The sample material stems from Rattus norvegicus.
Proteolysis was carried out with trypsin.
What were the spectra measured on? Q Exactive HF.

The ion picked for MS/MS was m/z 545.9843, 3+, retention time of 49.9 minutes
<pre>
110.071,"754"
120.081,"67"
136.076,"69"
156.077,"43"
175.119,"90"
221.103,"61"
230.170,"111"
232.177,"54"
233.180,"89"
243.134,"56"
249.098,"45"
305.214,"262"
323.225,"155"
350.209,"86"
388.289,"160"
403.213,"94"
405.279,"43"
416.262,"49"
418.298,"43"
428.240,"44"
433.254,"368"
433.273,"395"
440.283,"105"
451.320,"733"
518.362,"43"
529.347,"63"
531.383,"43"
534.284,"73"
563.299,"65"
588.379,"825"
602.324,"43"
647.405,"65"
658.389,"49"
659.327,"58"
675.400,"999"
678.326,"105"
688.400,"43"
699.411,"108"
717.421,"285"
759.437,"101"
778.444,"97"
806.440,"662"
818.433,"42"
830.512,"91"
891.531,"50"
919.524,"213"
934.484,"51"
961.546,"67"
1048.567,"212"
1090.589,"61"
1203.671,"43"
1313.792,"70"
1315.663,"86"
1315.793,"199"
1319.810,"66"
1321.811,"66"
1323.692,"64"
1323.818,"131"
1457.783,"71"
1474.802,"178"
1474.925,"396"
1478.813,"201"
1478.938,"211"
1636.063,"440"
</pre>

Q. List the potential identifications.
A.
1. (+304.21)-QIEMLEHK(+304.21) [99%]

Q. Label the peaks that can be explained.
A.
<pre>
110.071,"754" immonium H
120.081,"67" unknown
136.076,"69" unknown
156.077,"43" unknown
175.119,"90" unknown
221.103,"61" unknown
230.170,"111" unknown
232.177,"54" unknown
233.180,"89" unknown
243.134,"56" internal IE
249.098,"45" unknown
305.214,"262" whole tag
323.225,"155" unknown
350.209,"86" y3-H2O^2+
388.289,"160" unknown
403.213,"94" unknown
405.279,"43" a1
416.262,"49" unknown
418.298,"43" unknown
428.240,"44" unknown
433.254,"368" unknown
433.273,"395" b1
440.283,"105" unknown
451.320,"733" y1
518.362,"43" a2
529.347,"63" unknown
531.383,"43" unknown
534.284,"73" unknown
563.299,"65" unknown
588.379,"825" y2
602.324,"43" unknown
647.405,"65" a3
658.389,"49" unknown
659.327,"58" unknown
675.400,"999" b3
678.326,"105" unknown
688.400,"43" unknown
699.411,"108" y3-H2O
717.421,"285" y3
759.437,"101" unknown
778.444,"97" a4
806.440,"662" b4
818.433,"42" unknown
830.512,"91" y4
891.531,"50" a5
919.524,"213" b5
934.484,"51" unknown
961.546,"67" y5
1048.567,"212" b6
1090.589,"61" y6
1203.671,"43" y7
1313.792,"70" unknown
1315.663,"86" unknown
1315.793,"199" unknown
1319.810,"66" unknown
1321.811,"66" unknown
1323.692,"64" unknown
1323.818,"131" unknown
1457.783,"71" unknown
1474.802,"178" unknown
1474.925,"396" unknown
1478.813,"201" unknown
1478.938,"211" unknown
1636.063,"440" unknown
</pre>

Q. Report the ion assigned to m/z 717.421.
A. The annotation at m/z 717.421 is y3, which stands for the last 3 residues (EHK), charge 1+.

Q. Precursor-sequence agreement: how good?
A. The calculated m/z equals 545.9843; accordingly, the error equals 0.0 ppm.

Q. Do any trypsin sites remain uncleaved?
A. Zero.

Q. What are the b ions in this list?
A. b1, b3, b4, b5 and b6.